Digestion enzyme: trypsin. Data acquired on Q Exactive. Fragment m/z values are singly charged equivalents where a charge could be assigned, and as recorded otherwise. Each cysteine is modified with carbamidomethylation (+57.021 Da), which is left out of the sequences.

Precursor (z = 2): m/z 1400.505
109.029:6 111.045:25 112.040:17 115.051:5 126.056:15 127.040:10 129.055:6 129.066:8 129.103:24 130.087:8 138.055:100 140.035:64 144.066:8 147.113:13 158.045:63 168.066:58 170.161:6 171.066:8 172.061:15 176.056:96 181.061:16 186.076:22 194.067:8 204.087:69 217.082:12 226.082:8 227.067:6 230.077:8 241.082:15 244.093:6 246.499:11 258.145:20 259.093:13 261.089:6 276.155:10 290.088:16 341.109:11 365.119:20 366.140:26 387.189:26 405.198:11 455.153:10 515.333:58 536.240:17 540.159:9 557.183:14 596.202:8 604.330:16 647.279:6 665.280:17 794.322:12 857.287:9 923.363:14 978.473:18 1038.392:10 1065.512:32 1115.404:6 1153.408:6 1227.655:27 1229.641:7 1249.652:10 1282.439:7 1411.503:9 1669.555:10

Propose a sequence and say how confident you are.
QDNDTGNEEQEEEEDDEEEMEEK
Posterior probability: 99%

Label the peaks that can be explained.
129.103 [y1-18] | 130.087 [y1-17] | 147.113 [y1] | 226.082 [b2-18] | 227.067 [b2-17] | 244.093 [b2] | 258.145 [y2-18] | 276.155 [y2] | 341.109 [b3-17] | 387.189 [y3-18] | 405.198 [y3] | 455.153 [b4-18] | 536.240 [y4] | 557.183 [b5-17] | 665.280 [y5] | 794.322 [y6] | 857.287 [b8-17] | 923.363 [y7] | 1038.392 [y8] | 1153.408 [y9] | 1411.503 [y11]

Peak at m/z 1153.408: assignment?
The peak at m/z 1153.408 is the ion y9, which here means the last 9 residues (DDEEEMEEK), charge 1+.

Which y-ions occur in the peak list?
y1, y2, y3, y4, y5, y6, y7, y8, y9 and y11.

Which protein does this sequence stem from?
Probable ATP-dependent RNA helicase DDX10 (DDX10, Q13206), residues 573 to 595.